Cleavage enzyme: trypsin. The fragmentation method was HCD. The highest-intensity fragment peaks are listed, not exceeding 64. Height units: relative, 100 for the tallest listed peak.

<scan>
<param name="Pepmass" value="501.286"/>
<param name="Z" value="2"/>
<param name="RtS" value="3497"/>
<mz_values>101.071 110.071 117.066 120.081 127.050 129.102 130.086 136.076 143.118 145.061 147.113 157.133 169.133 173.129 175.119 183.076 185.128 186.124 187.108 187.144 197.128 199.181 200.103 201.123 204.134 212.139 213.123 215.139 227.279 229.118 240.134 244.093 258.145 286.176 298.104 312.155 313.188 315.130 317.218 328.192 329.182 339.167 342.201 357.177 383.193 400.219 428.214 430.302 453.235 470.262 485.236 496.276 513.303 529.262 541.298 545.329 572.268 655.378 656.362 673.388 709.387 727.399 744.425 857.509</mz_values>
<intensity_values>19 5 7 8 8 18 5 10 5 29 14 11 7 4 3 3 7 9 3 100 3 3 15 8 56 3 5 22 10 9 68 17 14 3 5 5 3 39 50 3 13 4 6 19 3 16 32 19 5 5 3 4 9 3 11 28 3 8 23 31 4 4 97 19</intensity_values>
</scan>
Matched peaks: y7 744.43, b2-H2O 240.13, y2 204.13, y3 317.22, internal AQD 315.13, internal LAQD 428.21, y6 673.39, b1 145.06, y5 545.33, y6-NH3 656.36, y4 430.30, internal QDI 357.18, y8 857.51, imm Q 101.07, y1-H2O 129.10, internal QD 244.09, internal AQ 200.10, y1 147.11, b2 258.15, b3 329.18, internal LA-CO 157.13, y2-H2O 186.12, internal DI 229.12, y6-H2O 655.38, internal DI-CO 201.12, a1 117.07, internal LA 185.13, internal DIL 342.20, y1-NH3 130.09, internal QDIL 470.26, y7-NH3 727.40, y6-H2O²⁺ 328.19, b5 572.27, y2-NH3 187.11, internal LAQ 313.19
Best candidate: [Carbamyl]-TLAQDILGK, probability 0.90
Mods: carbamylation on the N-terminus; Chemical formula: C43H76N12O15; Theoretical neutral mass: 1000.5553 Da; Explained intensity: 72%; Backbone bonds with an ion: 8 of 8; Residues whose order the peaks leave open: none